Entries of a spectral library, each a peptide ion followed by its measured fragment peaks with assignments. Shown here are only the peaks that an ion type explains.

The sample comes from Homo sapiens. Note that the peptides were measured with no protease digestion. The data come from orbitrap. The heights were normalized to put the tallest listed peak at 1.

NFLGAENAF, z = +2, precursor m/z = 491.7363
120.081:1.00 F immonium
166.086:0.73 y1
86.097:0.48 L/I immonium
234.123:0.36 a2
262.118:0.16 b2
375.201:0.14 b3
87.056:0.14 a1
237.123:0.07 y2
503.258:0.06 b5
84.045:0.06 E-H2O immonium
186.087:0.05 int(NA)
158.092:0.05 int(NA-CO)
226.081:0.04 int(EN-H2O)
244.093:0.03 int(EN)
432.223:0.03 b4
372.151:0.02 int(GAEN)
632.301:0.02 b6
357.192:0.02 b3-H2O
242.149:0.02 int(LGA)
358.177:0.02 b3-NH3
817.382:0.02 b8
How sure: 99%